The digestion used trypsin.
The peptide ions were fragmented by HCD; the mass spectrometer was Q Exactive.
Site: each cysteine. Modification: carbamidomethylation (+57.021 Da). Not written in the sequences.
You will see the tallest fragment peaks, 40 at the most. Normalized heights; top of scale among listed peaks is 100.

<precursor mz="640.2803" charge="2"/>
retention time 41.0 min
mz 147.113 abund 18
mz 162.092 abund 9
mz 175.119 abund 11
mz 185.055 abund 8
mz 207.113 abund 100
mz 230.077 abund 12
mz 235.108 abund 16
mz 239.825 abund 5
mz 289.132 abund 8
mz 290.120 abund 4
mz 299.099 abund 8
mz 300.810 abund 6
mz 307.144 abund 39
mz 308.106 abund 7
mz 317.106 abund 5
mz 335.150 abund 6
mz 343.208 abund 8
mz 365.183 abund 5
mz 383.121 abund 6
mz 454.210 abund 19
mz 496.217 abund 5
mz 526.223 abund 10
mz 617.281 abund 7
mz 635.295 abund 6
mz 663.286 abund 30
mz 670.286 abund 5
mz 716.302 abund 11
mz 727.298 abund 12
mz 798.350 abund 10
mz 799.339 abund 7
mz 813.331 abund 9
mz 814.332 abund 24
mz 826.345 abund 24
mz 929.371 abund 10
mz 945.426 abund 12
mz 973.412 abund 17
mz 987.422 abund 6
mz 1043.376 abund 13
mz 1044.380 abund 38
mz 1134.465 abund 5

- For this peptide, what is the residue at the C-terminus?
  Residue: lysine (K).

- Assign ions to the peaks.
  y1	147.11
y2	307.14
y3	454.21
y4	617.28
b4	526.22
b5	663.29
b6	826.35
b7	973.41
y2-H2O	289.13
y2-NH3	290.12
a6	798.35
a7	945.43

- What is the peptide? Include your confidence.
  [Gln->pyro-Glu]-QREEHYFCK (prob. 99%)

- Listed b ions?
  b4, b5, b6 and b7.

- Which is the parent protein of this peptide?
  ADP-ribose glycohydrolase MACROD1 (Macrod1, Q8K4G6), residues 42 to 50 (not unique: other genes encoding it, 1).